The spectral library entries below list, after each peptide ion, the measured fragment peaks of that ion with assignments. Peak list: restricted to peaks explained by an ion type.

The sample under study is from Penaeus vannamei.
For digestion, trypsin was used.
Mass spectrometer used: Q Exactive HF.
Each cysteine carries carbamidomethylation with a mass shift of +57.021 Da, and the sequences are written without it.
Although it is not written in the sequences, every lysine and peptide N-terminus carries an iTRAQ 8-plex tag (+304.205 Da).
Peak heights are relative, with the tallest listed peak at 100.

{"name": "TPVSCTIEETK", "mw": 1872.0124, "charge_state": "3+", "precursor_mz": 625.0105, "x": [133.043, 215.139, 284.161, 406.257, 451.315, 552.361, 602.376, 681.405, 689.406, 792.441, 810.445, 849.438, 923.529, 932.468, 950.485], "intensity": [15, 14, 22, 100, 70, 68, 59, 34, 28, 23, 68, 20, 15, 51, 43], "annotation": ["C(cam) immonium", "TI internal", "PVS internal", "b1", "y1", "y2", "b3", "y3", "b4", "y4-H2O", "y4", "b5", "y5", "b6-H2O", "b6"]}
How sure: 0.99

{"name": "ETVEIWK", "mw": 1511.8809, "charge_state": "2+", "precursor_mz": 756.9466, "x": [102.055, 159.091, 406.256, 434.251, 451.314, 535.308, 616.357, 634.373, 637.400, 748.428, 750.484, 763.413, 876.498, 879.527, 1062.574, 1079.636], "intensity": [11, 27, 9, 60, 100, 17, 11, 17, 28, 11, 9, 48, 41, 10, 13, 19], "annotation": ["E immonium", "W immonium", "a1", "b1", "y1", "b2", "b3-H2O", "b3", "y2", "precursor-NH3++", "y3", "b4", "b5", "y4", "b6", "y6"]}
How sure: 0.98

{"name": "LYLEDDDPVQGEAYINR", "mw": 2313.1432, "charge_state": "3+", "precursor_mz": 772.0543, "x": [101.071, 102.055, 136.075, 175.119, 272.134, 289.162, 390.296, 402.244, 418.291, 565.306, 581.357, 636.348, 694.454, 765.393, 822.411, 932.457, 933.445, 950.468, 1168.559], "intensity": [16, 11, 31, 42, 7, 12, 11, 9, 100, 11, 28, 21, 13, 8, 39, 10, 13, 35, 34], "annotation": ["Q immonium", "E immonium", "Y immonium", "y1", "y2-NH3", "y2", "a1", "y3", "b1", "y4", "b2", "y5", "b3", "y6", "y7", "y8-H2O", "y8-NH3", "y8", "b7"]}
How sure: 0.99

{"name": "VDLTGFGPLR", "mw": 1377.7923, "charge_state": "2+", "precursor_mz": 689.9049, "x": [112.087, 158.093, 175.119, 288.202, 368.229, 376.284, 404.278, 425.254, 442.275, 519.305, 632.390, 646.379, 733.439, 747.416, 790.456, 860.499, 975.525, 994.555], "intensity": [10, 11, 100, 13, 18, 14, 55, 21, 17, 59, 13, 21, 10, 19, 12, 82, 59, 14], "annotation": ["R-NH3 immonium", "y1-NH3", "y1", "y2", "y3-NH3", "a1", "b1", "y4-NH3", "y4", "b2", "b3", "y6", "b4", "y7", "b5", "y8", "y9", "b7"]}
How sure: 0.99

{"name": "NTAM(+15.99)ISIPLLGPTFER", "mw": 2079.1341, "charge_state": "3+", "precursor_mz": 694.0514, "x": [102.055, 155.081, 173.128, 175.119, 183.113, 183.149, 201.123, 211.144, 233.132, 256.128, 261.126, 305.209, 324.227, 325.168, 419.251, 502.293, 515.290, 520.301, 552.277, 563.341, 573.327, 574.318, 591.337, 632.301, 649.329, 674.377, 689.330, 706.350, 738.373, 787.455, 819.435, 823.459, 851.457, 874.488, 920.478, 932.522, 938.487, 1012.545, 1029.571, 1033.565, 1051.579, 1142.645, 1229.687], "intensity": [4, 4, 5, 18, 6, 45, 4, 35, 3, 3, 5, 7, 8, 3, 14, 5, 6, 14, 3, 4, 6, 3, 50, 3, 18, 8, 6, 56, 34, 3, 38, 3, 9, 6, 31, 12, 17, 4, 100, 9, 9, 3, 4], "annotation": ["E immonium", "GP internal", "IS-CO internal", "y1", "IS-H2O internal", "IP-CO internal", "IS internal", "IP internal", "M(+15.99)I-CO internal", "GPT internal", "M(+15.99)I internal", "intact tag", "IPL internal", "y5++", "b1", "b2-H2O", "y9++", "b2", "y4", "a3", "b3-H2O", "b3-NH3", "b3", "y5-NH3", "y5", "b4-CH4SO", "y6-NH3", "y6", "b4", "b5-CH4SO", "y7", "a5", "b5", "b6-CH4SO", "b6-H2O", "y8", "b6", "y9-NH3", "y9", "b7-H2O", "b7", "y10", "y11"]}
How sure: 0.99